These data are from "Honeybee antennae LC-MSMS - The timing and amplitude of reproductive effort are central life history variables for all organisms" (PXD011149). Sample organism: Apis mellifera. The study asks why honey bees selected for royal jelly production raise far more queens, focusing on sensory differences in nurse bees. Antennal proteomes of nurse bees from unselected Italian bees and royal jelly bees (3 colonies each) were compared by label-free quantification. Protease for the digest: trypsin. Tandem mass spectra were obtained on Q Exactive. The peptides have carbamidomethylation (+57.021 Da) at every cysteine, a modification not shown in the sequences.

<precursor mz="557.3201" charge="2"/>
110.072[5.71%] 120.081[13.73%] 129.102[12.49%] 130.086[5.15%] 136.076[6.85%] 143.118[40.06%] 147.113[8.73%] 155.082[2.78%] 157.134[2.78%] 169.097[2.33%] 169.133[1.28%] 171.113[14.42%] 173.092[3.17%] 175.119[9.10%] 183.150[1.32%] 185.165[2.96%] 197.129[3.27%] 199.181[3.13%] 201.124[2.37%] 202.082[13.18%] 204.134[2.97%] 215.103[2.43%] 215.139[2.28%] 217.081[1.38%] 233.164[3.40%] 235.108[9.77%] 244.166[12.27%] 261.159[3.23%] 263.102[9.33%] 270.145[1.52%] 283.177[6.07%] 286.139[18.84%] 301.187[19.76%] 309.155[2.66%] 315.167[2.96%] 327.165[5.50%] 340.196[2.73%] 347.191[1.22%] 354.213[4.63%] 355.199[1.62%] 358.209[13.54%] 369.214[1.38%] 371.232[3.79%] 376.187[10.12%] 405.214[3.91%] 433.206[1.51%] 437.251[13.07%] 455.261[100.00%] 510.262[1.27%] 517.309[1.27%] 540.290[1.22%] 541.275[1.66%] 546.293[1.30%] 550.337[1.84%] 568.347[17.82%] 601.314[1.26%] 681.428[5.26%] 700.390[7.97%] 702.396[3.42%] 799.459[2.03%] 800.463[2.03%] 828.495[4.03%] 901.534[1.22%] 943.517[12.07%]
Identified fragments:
147.113	y(1) +K
204.134	y(2) +G
301.187	y(3) +P
358.209	y(4) +G
455.261	y(5) +P
568.347	y(6) +I
681.428	y(7) +I
828.495	y(8) +F
943.517	y(9) +D
171.113	b(2) +AV
286.139	b(3) +D
433.206	b(4) +F
546.293	b(5) +I
129.102	y(1)-H2O
130.086	y(1)-NH3
283.177	y(3)-H2O
340.196	y(4)-H2O
143.118	a(2)
405.214	a(4)
155.082	int PG
215.103	int VD
233.164	int FI-CO
235.108	int DF-CO
261.159	int FI
263.102	int DF
309.155	int PGPG
376.187	int DFI
120.081	immonium F
Best match: AVDFIIPGPGK (99%)
Modified residues: none
Explained intensity: 72%
Bonds covered: 9 of 10
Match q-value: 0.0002
Protein match: Isocitrate dehydrogenase [NADP] (LOC551276, A0A7M7R7E3)
Location: 199-209
Neutral mass: 1112.626 Da